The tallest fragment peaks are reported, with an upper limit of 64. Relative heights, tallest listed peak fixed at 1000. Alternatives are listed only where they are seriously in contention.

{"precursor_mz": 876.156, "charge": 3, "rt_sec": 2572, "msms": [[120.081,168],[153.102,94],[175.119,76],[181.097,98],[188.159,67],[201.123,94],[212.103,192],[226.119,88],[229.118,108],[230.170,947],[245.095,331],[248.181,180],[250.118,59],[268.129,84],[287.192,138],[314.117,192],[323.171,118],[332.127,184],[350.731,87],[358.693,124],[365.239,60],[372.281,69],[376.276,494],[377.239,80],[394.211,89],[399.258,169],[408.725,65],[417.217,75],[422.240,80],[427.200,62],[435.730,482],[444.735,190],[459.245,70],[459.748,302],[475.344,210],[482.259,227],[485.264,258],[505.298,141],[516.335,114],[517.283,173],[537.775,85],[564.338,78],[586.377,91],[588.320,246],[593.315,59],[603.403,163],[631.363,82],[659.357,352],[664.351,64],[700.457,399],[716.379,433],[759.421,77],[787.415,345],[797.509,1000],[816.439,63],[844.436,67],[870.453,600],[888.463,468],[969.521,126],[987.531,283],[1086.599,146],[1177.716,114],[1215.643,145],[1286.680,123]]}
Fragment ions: 376.276 y1; 475.344 y2; 603.403 y3; 700.457 y4; 350.731 y4²⁺; 797.509 y5; 399.258 y5²⁺; 287.192 b1; 517.283 b3; 588.320 b4; 659.357 b5; 716.379 b6; 787.415 b7; 888.463 b8; 987.531 b9; 1086.599 b10; 1215.643 b11; 1286.680 b12; 586.377 y3-NH3; 1177.716 y9-CH4SO; 870.453 b8-H2O; 969.521 b9-H2O; 631.363 a5; 759.421 a7; 201.123 int TV; 226.119 int PQ; 229.118 int VE; 245.095 int PM(ox); 314.117 int PM(ox)S-H2O; 323.171 int PPQ; 332.127 int PM(ox)S; 422.240 int PPQV; 230.170 tag ion
Candidates:
  (tmt)-GTEAAGATVVEAVPM(ox)SLPPQVK(tmt): 0.99
Modified residues: a TMT 6/10/11-plex tag on the N-terminus, oxidation on M15 and a TMT 6/10/11-plex tag on K22 | Chemical formula: C110[13C]8H198N26[15N]2O36S | Bonds covered: 16 of 21 | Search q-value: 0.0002 | Taxon: Rattus norvegicus | Observed mass: 2625.446 Da

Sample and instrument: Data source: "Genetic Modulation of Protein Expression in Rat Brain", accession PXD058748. The origin of the sample is Rattus norvegicus. Sample details: material: whole brain. Cleaved with trypsin. Tandem mass spectra were obtained on Orbitrap Fusion by means of HCD fragmentation.